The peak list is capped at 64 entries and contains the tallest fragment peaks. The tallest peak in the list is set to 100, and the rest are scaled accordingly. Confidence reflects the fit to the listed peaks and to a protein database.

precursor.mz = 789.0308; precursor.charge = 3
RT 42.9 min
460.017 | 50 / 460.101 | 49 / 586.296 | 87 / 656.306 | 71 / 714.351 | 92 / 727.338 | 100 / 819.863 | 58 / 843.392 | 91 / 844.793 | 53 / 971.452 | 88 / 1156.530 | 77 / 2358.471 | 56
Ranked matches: {"AAAGGEGAAAPGEQAGGAGAEGAAGGEPR": 0.90}
Calculated mass: 2364.0690 Da
Cleavages seen: 7 of 28
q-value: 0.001
Source protein: Myristoylated alanine-rich C-kinase substrate (Marcks, P26645)
Protein positions: 191-219
Measured neutral mass: 2364.071 Da
Interpreted peaks:
ion	m/z
y6	586.30
b9	656.31
y8	714.35
b10	727.34
y19++	819.86
y9	843.39
y11	971.45
y14	1156.53

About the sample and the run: Sample origin: Mus musculus. The peptides result from digestion with trypsin. Acquired on Orbitrap Exploris 480 with HCD.